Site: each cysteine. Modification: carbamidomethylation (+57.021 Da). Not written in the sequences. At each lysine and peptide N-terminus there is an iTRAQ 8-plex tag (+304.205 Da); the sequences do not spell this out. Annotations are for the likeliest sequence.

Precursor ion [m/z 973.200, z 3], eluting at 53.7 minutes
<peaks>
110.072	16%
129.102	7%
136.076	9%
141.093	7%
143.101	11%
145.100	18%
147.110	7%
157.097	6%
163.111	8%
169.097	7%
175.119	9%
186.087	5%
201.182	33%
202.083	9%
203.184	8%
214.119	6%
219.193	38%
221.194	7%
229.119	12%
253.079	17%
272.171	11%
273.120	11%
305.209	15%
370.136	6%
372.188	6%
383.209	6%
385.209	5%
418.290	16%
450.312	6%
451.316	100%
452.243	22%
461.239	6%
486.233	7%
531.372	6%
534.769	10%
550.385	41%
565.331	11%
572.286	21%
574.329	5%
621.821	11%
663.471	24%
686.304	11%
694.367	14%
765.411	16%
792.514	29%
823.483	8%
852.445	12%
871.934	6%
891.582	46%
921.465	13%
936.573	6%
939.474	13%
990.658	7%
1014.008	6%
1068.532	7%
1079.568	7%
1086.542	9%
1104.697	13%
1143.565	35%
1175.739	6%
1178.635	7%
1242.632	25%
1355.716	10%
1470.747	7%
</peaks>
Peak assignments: 451.316 (y(1)), 891.582 (y(5)), 550.385 (y(2)), 1143.565 (b(8)), 792.514 (y(4)), 1242.632 (b(9)), 663.471 (y(3)), 452.243 (b(1)), 765.411 (b(4)), 694.367 (b(3)), 1104.697 (y(7)), 939.474 (b(6)), 921.465 (b(6)-H2O), 852.445 (b(5)), 229.119 (int. LD), 273.120 (int. ANS), 565.331 (b(2)), 1355.716 (b(10)), 1086.542 (b(7)), 202.083 (int. NS), 990.658 (y(6)), 1178.635 (b(9)-CH4SO), 1470.747 (b(11)), 1079.568 (b(8)-CH4SO), 129.102 (int. GV-CO), 1068.532 (b(7)-H2O), 157.097 (int. GV), 1175.739 (y(8)), 214.119 (int. NV), 372.188 (int. SANV), 186.087 (int. AN), 385.209 (int. GVLD)
Proposed peptide: M(+15.99)IEASSFGVLDANSANVVELVK
Confidence: 99%
Molecular formula: C114[13C]14H213N31[15N]2O41S | Cleavages seen: 19 of 21 | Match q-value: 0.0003 | Protein: Integrin beta (C7M84_015801, A0A3R7QFX7) | Location: 352-373 | Protein's organism: Penaeus vannamei | Neutral mass: 2916.578 Da | Stretches of unproven order: A12-S14

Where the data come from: Sampled organism(s): Penaeus vannamei. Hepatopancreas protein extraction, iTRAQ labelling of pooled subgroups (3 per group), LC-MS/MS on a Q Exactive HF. Sample details: material: hepatopancreas; treatment: white spot syndrome virus infection; time: 12 h post infection. Proteins were proteolysed with trypsin. Tandem mass spectra were obtained on Q Exactive HF.